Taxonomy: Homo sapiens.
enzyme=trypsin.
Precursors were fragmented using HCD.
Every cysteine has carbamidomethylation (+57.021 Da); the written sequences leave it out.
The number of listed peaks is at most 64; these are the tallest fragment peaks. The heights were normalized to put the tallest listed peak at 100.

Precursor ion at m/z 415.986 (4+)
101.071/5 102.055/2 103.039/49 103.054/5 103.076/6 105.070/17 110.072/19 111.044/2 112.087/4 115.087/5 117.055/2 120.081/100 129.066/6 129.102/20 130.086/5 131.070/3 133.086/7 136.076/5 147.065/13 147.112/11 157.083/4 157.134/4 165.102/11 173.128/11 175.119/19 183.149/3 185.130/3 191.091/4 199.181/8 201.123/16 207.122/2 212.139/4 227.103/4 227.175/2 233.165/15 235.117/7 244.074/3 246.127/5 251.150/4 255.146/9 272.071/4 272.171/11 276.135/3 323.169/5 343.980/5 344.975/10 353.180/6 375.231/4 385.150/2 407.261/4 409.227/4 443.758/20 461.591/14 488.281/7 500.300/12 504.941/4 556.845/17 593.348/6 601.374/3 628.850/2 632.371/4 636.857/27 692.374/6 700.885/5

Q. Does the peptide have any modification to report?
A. No, none to report.

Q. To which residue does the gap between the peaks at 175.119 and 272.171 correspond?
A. Between the peaks lies a gap of 97.052, matching proline (P), for which the residue mass is 97.053.

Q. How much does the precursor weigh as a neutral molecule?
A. The neutral mass is 1659.915 Da, from (m/z − 1.00728) × 4.

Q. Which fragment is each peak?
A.
ion	m/z
y(1) +R	175.119
y(2) +P	272.171
y(3) +H	409.227
y(5) +AL	593.348
y(6) 2+ +R	375.231
y(7) 2+ +H	443.758
y(8) 2+ +L	500.300
y(9) 2+ +L	556.845
y(10) 2+ +C	636.857
y(11) 2+ +Q	700.885
y(2)-NH3	255.146
y(11)-NH3 2+	692.374
a(2)	233.165
int(AL-CO)	157.134
int(AL)	185.130
int(LL-CO)	199.181
int(HP-CO)	207.122
int(LL)	227.175
int(HP)	235.117
int(LH)	251.150
int(FQ)	276.135
Q immonium	101.071
H immonium	110.072
R-NH3 immonium	112.087
F immonium	120.081

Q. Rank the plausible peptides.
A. LFQCLLHRALHPR
Estimated confidence: high, 99%
Competing matches: none

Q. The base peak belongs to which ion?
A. m/z 120.081, ion F immonium, the immonium ion of phenylalanine.

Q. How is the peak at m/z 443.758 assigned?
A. The peak at m/z 443.758 is assigned to y(7) 2+, which represents the last 7 residues (HRALHPR), charge 2+.

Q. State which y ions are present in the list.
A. y1, y2, y3, y5, y6, y7, y8, y9, y10 and y11.

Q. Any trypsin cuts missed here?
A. n = 1; after R8.